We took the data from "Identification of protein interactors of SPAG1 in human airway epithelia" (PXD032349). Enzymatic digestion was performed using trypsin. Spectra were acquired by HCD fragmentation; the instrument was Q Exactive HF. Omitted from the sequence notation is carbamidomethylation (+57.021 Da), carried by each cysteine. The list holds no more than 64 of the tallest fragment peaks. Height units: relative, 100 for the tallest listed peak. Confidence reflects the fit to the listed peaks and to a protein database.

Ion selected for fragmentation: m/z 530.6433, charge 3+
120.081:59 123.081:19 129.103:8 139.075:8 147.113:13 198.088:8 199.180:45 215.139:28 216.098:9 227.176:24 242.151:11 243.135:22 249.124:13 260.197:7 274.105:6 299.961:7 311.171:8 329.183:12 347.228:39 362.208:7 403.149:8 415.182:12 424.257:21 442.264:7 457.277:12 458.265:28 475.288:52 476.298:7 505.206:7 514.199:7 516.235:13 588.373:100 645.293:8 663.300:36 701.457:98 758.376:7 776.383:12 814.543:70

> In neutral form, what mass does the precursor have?
The expression (m/z − 1.00728) × 3 evaluates to 1588.908 Da.

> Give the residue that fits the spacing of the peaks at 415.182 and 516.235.
Subtraction gives 101.053, which matches the residue mass of threonine (T) (101.048).

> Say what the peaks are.
147.113: y1 | 260.197: y2 | 347.228: y3 | 475.288: y4 | 588.373: y5 | 701.457: y6 | 814.543: y7 | 243.135: b2 | 415.182: b4 | 516.235: b5 | 663.300: b6 | 776.383: b7 | 129.103: y1-H2O | 457.277: y4-H2O | 458.265: y4-NH3 | 645.293: b6-H2O | 758.376: b7-H2O | 215.139: a2 | 198.088: int. QS-H2O | 199.180: int. LL-CO | 216.098: int. QS | 227.176: int. LL | 242.151: int. IQ | 249.124: int. TF | 274.105: int. GDT | 311.171: int. IQS-H2O | 329.183: int. IQS | 362.208: int. TFL | 403.149: int. EGDT | 442.264: int. LIQS | 120.081: imm F

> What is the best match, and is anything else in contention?
LEGDTFLLLIQSLK
Conf.: 0.99

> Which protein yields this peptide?
Sperm-associated antigen 1 (SPAG1, Q07617), residues 845 to 858.

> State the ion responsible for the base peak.
The signal at m/z 588.373 is annotated y5: the last 5 residues (IQSLK), charge 1+.